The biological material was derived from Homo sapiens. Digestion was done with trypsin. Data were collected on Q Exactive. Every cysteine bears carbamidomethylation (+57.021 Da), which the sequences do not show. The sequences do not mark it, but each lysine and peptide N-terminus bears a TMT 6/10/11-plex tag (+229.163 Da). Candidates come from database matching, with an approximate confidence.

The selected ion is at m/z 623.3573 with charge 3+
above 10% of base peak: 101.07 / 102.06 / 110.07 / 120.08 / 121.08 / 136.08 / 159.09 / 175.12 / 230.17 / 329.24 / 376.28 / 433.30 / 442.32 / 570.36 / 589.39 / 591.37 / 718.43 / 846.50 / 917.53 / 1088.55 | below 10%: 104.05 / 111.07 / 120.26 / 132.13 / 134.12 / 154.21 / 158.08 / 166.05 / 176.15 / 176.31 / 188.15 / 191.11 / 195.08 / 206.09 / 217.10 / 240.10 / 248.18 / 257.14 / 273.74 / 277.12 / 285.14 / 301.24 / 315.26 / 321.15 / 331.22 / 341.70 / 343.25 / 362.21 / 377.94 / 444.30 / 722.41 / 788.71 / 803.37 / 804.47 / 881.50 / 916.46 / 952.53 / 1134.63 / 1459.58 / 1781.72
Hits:
1. VLFEQAFSFHGK [highly likely, 90%]
Elemental formula: C84[13C]8H136N18[15N]2O21
Calculated mass: 1867.0398 Da
Explained intensity: 74%
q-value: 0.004
Order taken from the database: F7-F9
What each peak is: Imm-Q (101.07) | Imm-E (102.06) | Imm-H (110.07) | Imm-F (120.08) | tag ion (230.17) | internal-FH-CO (257.14) | internal-FE (277.12) | internal-FH (285.14) | a1 (301.24) | b1 (329.24) | y1 (376.28) | y2 (433.30) | b2 (442.32) | y3 (570.36) | b3 (589.39) | b4 (718.43) | b5 (846.50) | b6 (917.53)